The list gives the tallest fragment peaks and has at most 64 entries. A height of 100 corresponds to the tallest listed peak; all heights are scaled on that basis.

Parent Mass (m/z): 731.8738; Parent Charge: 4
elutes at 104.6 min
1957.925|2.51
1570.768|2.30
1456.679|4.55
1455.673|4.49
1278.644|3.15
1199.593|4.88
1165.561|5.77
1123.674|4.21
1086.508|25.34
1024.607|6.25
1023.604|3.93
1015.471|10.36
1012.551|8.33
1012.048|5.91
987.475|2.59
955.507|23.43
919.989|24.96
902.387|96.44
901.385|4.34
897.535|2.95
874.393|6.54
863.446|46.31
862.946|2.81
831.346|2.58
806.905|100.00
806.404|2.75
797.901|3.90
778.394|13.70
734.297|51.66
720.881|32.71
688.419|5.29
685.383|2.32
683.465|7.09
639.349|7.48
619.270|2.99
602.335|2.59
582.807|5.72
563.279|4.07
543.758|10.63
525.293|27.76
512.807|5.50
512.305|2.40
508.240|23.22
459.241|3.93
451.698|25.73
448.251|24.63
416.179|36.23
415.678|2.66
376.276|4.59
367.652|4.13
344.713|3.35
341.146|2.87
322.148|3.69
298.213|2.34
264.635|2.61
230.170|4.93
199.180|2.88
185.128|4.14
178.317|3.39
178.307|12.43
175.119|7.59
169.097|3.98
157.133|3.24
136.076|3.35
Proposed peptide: [TMT6plex]-NDC[Carbamidomethyl]DPALALLGDYIDK[TMT6plex]EDSSVR (0.99)
Mods: a TMT 6/10/11-plex tag on the N-terminus, carbamidomethylation on C3 and a TMT 6/10/11-plex tag on K16; Precursor error: +0.8 ppm; Matched intensity: 73%; Bond coverage: 17 of 21; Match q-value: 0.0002; Organism: Arabidopsis thaliana; Observed mass: 2923.466 Da
Ion assignments: [(136.076, "Imm-Y"), (157.133, "internal AL-CO"), (169.097, "internal PA"), (175.119, "y1"), (185.128, "internal AL"), (230.170, "tag ion"), (298.213, "internal LAL"), (448.251, "y4"), (459.241, "b2"), (525.293, "y7²⁺"), (563.279, "y5"), (582.807, "y8²⁺"), (602.335, "internal DK[TMT6plex]E"), (619.270, "b3"), (639.349, "y9²⁺"), (720.881, "y10²⁺"), (734.297, "b4"), (778.394, "y11²⁺"), (797.901, "y12-H2O²⁺"), (806.905, "y12²⁺"), (831.346, "b5"), (863.446, "y13²⁺"), (874.393, "a6"), (902.387, "b6"), (919.989, "y14²⁺"), (955.507, "y15²⁺"), (987.475, "a7"), (1012.048, "y16²⁺"), (1012.551, "y16²⁺ iso1"), (1015.471, "b7"), (1086.508, "b8"), (1199.593, "b9")]

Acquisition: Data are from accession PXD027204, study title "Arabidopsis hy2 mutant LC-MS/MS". Sampled organism(s): Arabidopsis thaliana. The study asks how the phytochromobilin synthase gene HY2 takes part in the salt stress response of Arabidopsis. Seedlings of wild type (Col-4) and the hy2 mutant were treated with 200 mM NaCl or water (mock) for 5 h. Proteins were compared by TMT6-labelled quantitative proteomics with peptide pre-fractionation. Sample conditions: strain: Col-4; material: seedlings; genotype: wild type; medium: half-strength Murashige and Skoog, 1% sucrose, agar; fraction: 5. The digest was prepared with trypsin. Acquisition: HCD on Orbitrap Fusion Lumos.